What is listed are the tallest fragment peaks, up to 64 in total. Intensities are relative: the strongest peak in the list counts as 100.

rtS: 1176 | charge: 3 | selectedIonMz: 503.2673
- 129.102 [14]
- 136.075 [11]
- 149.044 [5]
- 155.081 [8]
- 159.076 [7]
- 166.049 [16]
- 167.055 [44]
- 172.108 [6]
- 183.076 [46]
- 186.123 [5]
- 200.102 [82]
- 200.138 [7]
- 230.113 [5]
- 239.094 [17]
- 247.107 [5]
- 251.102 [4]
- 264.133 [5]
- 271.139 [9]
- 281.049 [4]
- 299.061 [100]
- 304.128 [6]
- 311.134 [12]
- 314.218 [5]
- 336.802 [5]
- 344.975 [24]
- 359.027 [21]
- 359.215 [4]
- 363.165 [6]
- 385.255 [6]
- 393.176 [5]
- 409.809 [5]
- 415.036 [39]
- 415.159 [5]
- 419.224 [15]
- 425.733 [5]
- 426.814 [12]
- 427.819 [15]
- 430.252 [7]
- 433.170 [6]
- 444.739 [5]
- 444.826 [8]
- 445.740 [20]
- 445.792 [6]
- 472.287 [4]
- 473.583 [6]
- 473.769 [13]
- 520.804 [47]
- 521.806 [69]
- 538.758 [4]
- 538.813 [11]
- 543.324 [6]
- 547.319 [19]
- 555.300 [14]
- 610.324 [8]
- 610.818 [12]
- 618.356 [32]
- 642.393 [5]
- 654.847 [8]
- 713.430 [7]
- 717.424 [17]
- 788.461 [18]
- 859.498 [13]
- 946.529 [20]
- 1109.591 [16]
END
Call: AQAQYSAAVAKGKSAG
Conf.: 99%
Modified residues: none
Molecular formula: C64H106N20O22
Monoisotopic mass: 1506.7791 Da
Precursor error: +0.7 ppm
Intensity explained: 40%
Bond coverage: 10 of 15
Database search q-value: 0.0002
Source protein: Inter-alpha-trypsin inhibitor heavy chain H4 (ITIH4, Q14624)
Residues: 101-116
Taxon: Homo sapiens
Measured neutral mass: 1506.780 Da
Assignments:
ion	m/z
y(5)	419.224
y(6)	547.319
y(7)	618.356
y(8)	717.424
y(8)²⁺	359.215
y(9)	788.461
y(10)	859.498
y(10)²⁺	430.252
y(11)	946.529
y(11)²⁺	473.769
y(12)	1109.591
y(12)²⁺	555.300
y(14)²⁺	654.847
b(2)	200.102
b(3)	271.139
y(13)-H2O²⁺	610.324
y(13)-NH3²⁺	610.818
b(2)-NH3	183.076
a(2)	172.108
SAA internal	230.113
KGK internal	314.218
AQY internal	363.165
AKGK internal	385.255
YSAA internal	393.176
immonium Y	136.075

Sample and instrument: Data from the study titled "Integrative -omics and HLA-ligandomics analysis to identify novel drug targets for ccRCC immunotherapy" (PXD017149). Species of origin: Homo sapiens. Sample details: material: tumor tissue; clinical group: clear cell renal cell carcinoma; extract: HLA class II peptides (Tü39 and L243 immunoprecipitation). No protease was used to prepare these peptides. Acquisition: HCD on LTQ Orbitrap.